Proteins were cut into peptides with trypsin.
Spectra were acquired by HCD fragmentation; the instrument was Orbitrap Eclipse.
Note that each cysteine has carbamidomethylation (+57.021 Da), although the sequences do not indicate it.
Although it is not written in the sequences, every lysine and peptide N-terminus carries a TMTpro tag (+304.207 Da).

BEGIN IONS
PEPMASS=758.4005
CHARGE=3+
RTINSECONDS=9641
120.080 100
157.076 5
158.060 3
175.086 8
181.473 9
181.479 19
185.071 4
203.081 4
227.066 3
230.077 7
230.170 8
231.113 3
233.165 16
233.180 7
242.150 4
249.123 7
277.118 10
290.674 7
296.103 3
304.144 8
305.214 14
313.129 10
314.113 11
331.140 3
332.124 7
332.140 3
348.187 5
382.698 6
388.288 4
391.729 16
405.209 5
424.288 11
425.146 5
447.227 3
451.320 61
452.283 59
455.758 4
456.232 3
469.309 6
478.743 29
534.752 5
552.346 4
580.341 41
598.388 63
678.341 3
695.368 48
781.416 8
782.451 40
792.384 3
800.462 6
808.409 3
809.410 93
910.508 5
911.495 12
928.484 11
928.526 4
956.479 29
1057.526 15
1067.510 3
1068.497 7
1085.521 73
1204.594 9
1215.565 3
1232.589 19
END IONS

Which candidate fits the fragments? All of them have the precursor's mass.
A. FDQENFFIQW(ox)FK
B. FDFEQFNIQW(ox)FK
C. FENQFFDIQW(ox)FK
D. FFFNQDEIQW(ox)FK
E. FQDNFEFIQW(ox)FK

E, i.e. FQDNFEFIQW(ox)FK.

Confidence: 0.90
Fragment matches:
F immonium	120.080
int(DN)	230.077
int(IQ)	242.150
int(FE-CO)	249.123
int(FE)	277.118
intact tag	305.214
int(QW(ox))	331.140
a1+	424.288
y1+	451.320
b1+	452.283
a2+	552.346
b2+	580.341
y2+	598.388
b3-NH3+	678.341
b3+	695.368
a4+	781.416
y3-H2O+	782.451
b4-NH3+	792.384
y3+	800.462
b4+	809.410
y4-H2O+	910.508
y4-NH3+	911.495
a5+	928.484
y4+	928.526
b5+	956.479
a6+	1057.526
b6-H2O+	1067.510
b6-NH3+	1068.497
b6+	1085.521
a7+	1204.594
b7-NH3+	1215.565
b7+	1232.589